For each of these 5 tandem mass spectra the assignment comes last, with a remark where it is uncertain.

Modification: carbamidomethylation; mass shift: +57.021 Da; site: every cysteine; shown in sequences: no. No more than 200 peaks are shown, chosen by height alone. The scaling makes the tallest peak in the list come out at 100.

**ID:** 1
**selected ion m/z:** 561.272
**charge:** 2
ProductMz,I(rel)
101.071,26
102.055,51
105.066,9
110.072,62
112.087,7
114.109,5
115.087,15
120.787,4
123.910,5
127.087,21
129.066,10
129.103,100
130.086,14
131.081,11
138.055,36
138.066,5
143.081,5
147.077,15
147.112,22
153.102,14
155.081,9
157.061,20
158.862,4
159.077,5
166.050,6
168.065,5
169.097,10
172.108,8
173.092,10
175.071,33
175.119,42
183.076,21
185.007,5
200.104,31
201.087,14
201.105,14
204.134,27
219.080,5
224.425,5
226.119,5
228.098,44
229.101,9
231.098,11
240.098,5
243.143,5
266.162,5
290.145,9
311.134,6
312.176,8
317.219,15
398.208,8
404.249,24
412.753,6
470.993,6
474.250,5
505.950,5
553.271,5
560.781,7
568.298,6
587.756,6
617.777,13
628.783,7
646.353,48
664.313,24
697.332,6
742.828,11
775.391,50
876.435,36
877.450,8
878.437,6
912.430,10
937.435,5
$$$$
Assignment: SSATEGNASIGK (0.90)
Bonds covered: 8 of 11 | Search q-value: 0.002 | Neutral mass: 1120.529 Da
Marked peaks: 102.055 (immonium E), 129.103 (y1-H2O), 130.086 (y1-NH3), 147.077 (a2), 147.112 (y1), 157.061 (b2-H2O), 175.071 (b2), 204.134 (y2), 228.098 (b3-H2O), 229.101 (b3-H2O iso1), 317.219 (y3), 404.249 (y4), 474.250 (y10++), 646.353 (y7), 775.391 (y8), 876.435 (y9)

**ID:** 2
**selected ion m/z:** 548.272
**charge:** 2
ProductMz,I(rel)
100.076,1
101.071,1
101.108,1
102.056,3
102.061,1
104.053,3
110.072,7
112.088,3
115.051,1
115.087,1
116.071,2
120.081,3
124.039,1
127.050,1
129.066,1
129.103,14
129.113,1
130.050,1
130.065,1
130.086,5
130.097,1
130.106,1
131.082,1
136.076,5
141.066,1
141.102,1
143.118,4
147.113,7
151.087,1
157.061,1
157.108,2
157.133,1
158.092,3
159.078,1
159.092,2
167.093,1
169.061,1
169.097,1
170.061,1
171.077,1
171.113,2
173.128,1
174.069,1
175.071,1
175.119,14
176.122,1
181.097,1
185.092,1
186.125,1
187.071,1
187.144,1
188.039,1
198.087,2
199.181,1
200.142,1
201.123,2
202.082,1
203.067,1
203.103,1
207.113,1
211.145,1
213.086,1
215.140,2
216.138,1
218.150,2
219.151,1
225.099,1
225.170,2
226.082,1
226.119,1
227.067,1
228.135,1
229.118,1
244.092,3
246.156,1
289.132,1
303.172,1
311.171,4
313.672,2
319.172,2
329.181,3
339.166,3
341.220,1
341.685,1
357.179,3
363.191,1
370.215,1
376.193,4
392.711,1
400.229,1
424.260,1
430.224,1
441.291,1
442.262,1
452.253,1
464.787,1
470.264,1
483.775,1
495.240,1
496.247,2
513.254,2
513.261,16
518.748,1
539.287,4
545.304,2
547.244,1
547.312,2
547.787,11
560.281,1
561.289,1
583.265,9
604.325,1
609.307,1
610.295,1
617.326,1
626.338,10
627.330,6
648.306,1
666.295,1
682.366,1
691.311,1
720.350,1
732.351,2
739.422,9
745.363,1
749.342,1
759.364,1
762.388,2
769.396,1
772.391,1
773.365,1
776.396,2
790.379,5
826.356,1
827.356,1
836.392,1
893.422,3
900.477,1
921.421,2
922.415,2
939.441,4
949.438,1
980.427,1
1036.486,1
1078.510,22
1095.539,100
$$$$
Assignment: RLQDNYMR (0.75)
Neutral mass: 1094.529 Da
Marked peaks: 101.071 (immonium Q), 104.053 (immonium M), 112.088 (immonium R-NH3), 129.113 (a1), 136.076 (immonium Y), 157.108 (y1-H2O), 158.092 (y1-NH3), 175.119 (y1), 176.122 (y1 iso1), 289.132 (y2-NH3), 496.247 (b4-NH3), 583.265 (y4), 609.307 (b5-H2O), 610.295 (b5-NH3), 627.330 (b5), 762.388 (a6), 773.365 (b6-NH3), 790.379 (b6), 826.356 (y6), 921.421 (b7), 922.415 (y7-NH3), 939.441 (y7), 1095.539 (precursor)

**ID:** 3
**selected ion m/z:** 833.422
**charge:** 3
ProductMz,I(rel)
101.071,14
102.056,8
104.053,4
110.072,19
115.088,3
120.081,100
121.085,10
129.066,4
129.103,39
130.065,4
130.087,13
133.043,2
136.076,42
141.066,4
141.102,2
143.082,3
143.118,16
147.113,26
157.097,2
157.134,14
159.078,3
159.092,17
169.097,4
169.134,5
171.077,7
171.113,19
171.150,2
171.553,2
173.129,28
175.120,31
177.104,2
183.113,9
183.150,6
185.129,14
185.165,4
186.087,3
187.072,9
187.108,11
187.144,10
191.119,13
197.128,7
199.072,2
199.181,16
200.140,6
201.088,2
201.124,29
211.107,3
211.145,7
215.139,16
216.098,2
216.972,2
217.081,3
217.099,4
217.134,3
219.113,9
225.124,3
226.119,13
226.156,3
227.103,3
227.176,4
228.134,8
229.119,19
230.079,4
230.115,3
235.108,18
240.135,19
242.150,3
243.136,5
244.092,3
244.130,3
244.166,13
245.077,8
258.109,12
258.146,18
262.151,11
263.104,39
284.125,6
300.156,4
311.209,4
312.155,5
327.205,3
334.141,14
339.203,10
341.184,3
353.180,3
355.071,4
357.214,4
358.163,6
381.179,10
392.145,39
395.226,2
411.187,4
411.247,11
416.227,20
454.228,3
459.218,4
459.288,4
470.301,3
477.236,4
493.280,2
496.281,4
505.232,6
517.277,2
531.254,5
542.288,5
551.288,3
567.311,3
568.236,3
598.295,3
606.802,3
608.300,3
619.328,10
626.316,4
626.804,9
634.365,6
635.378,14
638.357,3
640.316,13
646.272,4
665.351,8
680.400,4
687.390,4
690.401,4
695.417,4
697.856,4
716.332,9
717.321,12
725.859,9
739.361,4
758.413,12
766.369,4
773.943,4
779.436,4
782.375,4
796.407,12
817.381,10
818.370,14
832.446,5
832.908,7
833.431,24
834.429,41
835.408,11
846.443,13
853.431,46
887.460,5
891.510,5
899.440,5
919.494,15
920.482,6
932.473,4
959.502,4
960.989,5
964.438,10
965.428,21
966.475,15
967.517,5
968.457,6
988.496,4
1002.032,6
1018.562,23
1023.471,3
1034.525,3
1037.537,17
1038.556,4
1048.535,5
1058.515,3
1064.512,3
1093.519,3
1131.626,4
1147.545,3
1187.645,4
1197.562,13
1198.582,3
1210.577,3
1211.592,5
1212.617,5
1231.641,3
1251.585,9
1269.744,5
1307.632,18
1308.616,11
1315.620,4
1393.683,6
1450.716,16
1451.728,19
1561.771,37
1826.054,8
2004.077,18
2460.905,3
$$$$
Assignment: none found
Neutral mass: 2497.244 Da

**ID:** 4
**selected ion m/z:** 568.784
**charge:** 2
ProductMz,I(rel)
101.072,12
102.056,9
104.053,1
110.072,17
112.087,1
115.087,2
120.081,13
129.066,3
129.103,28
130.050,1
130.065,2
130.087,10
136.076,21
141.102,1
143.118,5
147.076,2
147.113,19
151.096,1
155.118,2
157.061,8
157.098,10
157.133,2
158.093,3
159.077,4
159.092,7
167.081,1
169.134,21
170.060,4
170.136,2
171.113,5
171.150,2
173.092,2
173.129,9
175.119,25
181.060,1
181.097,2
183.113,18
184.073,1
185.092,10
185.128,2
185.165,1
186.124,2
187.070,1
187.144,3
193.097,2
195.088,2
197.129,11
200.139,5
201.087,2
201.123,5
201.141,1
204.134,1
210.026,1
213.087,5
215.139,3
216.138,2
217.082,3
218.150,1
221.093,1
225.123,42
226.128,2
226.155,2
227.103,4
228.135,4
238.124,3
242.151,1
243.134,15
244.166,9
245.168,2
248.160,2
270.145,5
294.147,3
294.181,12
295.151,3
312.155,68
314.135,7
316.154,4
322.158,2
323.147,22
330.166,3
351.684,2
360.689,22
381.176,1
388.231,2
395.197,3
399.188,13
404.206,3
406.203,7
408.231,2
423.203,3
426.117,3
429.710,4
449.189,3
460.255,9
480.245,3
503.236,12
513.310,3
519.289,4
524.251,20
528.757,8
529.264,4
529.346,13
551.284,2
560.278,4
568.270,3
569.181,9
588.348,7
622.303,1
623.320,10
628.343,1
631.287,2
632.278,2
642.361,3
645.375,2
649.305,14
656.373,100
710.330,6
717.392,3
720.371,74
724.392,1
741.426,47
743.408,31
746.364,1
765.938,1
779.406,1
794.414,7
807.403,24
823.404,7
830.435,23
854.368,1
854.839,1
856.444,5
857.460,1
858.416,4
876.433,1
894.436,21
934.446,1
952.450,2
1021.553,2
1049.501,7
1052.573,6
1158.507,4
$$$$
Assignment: not identified
Neutral mass: 1135.553 Da

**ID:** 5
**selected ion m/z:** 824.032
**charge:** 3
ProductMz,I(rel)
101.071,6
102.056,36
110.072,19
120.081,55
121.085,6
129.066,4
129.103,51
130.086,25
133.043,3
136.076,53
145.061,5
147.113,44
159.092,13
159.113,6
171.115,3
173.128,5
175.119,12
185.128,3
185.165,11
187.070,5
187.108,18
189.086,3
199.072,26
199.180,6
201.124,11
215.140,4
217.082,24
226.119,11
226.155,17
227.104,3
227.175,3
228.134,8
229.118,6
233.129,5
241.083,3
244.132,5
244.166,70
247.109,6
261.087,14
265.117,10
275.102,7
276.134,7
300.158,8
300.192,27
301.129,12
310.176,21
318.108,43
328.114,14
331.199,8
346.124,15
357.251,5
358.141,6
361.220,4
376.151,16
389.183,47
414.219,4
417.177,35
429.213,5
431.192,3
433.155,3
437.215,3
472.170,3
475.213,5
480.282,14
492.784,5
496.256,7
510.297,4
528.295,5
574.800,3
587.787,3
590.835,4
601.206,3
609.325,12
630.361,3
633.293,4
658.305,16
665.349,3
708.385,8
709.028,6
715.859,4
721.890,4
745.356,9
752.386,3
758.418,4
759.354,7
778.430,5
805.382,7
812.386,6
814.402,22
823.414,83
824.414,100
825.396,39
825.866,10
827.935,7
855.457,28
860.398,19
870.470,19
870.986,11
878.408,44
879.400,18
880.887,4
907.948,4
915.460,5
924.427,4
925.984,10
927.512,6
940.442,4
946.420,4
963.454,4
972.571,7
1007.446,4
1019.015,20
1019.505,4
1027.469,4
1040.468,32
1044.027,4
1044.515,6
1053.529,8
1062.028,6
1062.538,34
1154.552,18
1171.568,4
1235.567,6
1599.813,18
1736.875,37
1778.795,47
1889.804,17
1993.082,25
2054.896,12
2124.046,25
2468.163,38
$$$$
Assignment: unidentified
Neutral mass: 2469.074 Da

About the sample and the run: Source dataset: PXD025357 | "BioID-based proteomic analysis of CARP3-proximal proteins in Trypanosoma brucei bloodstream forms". The sample originates from Trypanosoma brucei. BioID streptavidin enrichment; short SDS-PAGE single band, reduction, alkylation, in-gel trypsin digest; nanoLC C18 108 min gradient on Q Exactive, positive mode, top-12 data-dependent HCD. The proteins had been digested by trypsin. Tandem mass spectra were obtained on Q Exactive. Note that fragments of known charge are reported as if singly charged.